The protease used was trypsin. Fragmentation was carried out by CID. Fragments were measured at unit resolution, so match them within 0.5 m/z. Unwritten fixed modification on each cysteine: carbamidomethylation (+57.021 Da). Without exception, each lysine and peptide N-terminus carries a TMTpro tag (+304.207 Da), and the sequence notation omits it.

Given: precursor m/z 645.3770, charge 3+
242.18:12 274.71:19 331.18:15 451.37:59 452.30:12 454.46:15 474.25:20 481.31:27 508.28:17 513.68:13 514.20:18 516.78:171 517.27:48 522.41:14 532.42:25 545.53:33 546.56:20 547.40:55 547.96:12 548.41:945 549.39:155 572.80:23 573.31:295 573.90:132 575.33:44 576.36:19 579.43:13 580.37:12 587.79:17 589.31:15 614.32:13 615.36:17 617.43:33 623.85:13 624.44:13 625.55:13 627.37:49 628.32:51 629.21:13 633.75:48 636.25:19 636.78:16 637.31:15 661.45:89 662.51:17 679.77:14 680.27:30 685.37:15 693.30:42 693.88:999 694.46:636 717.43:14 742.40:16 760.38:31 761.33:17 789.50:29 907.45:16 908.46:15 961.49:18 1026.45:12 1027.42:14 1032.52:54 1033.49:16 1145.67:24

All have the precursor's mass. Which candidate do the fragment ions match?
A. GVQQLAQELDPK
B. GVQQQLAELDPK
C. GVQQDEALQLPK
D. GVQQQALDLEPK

It is C, GVQQDEALQLPK. Matching b and y ions: 7 for A, 6 for B, 11 for C and 6 for D.

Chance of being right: 0.99
Fragment annotation:
693.88: b10(2+)
548.41: y2
573.31: b8(2+)
516.78: b7(2+)
549.39: y2 M+1
661.45: y3
451.37: y1
1032.52: b7
628.32: b9-18(2+)
789.50: y4
481.31: b6(2+)
1145.67: b8
662.51: y3 M+1
1033.49: b7 M+1
452.30: y1 M+1